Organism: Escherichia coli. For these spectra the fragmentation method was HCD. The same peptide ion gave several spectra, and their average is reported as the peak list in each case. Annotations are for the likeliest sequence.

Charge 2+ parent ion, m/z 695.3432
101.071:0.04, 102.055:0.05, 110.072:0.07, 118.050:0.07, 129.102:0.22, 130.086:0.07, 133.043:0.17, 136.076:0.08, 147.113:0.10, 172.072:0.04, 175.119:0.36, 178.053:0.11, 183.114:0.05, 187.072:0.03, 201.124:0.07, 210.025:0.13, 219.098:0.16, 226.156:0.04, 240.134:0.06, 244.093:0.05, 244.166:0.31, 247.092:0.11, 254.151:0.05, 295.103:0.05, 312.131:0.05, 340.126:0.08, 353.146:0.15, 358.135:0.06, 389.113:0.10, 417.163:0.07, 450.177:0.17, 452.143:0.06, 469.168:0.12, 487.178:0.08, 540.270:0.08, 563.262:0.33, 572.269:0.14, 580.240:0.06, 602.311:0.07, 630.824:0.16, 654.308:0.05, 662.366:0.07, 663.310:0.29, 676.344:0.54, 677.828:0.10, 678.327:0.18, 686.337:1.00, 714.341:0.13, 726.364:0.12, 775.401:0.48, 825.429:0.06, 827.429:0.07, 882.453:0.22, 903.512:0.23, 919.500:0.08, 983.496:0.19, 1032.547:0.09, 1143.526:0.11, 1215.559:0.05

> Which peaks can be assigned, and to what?
y1	175.119
y3	450.177
y4	563.262
y5	676.344
y7	903.512
y8	1032.547
y10^2	602.311
y11^2	630.824
b2	187.072
b3	244.093
b4	358.135
b5	487.178
b7	714.341
b8	827.429
b11	1215.559
b4-H2O	340.126
b5-H2O	469.168
a1	102.055
p-H2O^2	686.337
int(GN)	172.072
imm. C(cam)	133.043

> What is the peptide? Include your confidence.
EGGNEKVILC(cam)DR
ID confidence: 99%

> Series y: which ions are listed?
y1, y3, y4, y5, y7, y8, y10 and y11.